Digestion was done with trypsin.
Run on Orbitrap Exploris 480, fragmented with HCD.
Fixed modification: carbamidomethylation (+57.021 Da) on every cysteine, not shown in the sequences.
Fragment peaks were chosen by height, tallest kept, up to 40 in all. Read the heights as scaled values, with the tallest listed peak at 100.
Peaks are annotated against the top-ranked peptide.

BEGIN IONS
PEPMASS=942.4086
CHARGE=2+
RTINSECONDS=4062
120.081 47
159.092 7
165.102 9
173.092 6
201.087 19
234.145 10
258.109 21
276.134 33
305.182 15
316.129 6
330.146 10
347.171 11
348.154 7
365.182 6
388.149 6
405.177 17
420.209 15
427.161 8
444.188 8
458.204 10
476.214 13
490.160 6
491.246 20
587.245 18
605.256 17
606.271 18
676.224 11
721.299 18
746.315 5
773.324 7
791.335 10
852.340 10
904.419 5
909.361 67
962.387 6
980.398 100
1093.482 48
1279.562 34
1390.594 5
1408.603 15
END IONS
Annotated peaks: y(2) (234.145), y(3) (305.182), y(4) (420.209), y(5) (491.246), y(6) (606.271), y(7) (721.299), y(8) (852.340), y(9) (909.361), y(10) (980.398), y(11) (1093.482), y(12) (1279.562), y(13) (1408.603), b(2) (201.087), b(3) (348.154), b(4) (476.214), b(5) (605.256), b(6) (791.335), b(7) (904.419), y(10)-18 (962.387), y(13)-18 (1390.594), b(3)-18 (330.146), b(4)-18 (458.204), b(5)-18 (587.245), b(6)-18 (773.324), a(2) (173.092), internal-QE (258.109), internal-FQ (276.134), internal-EW (316.129), internal-AFQ (347.171), internal-FQE (405.177), internal-QEW (444.188), Imm-F (120.081), Imm-W (159.092)
Likeliest peptide: EAFQEWIAGMDDADASK
ID confidence: 99%
Precursor error: -0.9 ppm | Backbone bonds with an ion: 14 of 16 | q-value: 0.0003 | Measured neutral mass: 1882.803 Da